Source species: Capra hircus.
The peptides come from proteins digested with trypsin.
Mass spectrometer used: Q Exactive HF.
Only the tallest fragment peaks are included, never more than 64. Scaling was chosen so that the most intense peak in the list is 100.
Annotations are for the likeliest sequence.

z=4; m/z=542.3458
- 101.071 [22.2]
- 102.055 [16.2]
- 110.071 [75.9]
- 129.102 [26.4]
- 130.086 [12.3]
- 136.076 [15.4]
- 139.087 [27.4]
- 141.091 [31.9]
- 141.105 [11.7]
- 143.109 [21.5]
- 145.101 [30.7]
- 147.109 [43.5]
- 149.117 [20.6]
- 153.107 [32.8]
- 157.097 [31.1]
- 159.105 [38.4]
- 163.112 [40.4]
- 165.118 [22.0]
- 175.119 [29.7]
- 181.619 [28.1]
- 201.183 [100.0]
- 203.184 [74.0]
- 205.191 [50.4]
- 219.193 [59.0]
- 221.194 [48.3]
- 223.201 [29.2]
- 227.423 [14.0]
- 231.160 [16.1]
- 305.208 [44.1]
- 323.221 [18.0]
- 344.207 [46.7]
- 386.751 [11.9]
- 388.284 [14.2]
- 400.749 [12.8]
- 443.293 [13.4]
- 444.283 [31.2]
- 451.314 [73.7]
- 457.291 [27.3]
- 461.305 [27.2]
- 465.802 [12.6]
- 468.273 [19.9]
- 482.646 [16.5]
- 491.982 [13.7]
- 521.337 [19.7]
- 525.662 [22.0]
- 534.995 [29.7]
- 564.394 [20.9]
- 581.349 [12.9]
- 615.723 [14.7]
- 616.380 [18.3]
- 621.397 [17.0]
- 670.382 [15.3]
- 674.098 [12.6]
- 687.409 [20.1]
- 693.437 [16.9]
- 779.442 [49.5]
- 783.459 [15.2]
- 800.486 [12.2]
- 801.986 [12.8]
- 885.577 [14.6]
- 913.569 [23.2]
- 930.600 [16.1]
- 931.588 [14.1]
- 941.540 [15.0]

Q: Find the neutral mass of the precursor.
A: 2165.354 Da = 4 × (m/z − 1.00728).

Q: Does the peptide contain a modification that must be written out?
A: Yes, the following: an iTRAQ 8-plex tag on the N-terminus, an iTRAQ 8-plex tag on K6 and an iTRAQ 8-plex tag on K10.

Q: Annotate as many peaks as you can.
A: 451.314 [y1 +K(+304.21)] | 564.394 [y2 +I] | 693.437 [y3 +E] | 461.305 [b1 +(+304.21)-R] | 231.160 [b1++] | 687.409 [b3 +PE] | 344.207 [b3++] | 800.486 [b4 +I] | 400.749 [b4++] | 913.569 [b5 +L] | 457.291 [b5++] | 491.982 [b7+++ +K(+304.21)Q] | 801.986 [b8++ +E] | 534.995 [b8+++] | 670.382 [b3-NH3] | 783.459 [b4-NH3] | 885.577 [a5] | 101.071 [imm(Q)] | 102.055 [imm(E)] | 305.208 [intact tag]

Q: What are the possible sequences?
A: (+304.21)-RPEILK(+304.21)QEIK(+304.21) [almost certain, 99%]

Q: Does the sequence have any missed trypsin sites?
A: 1 (after K6).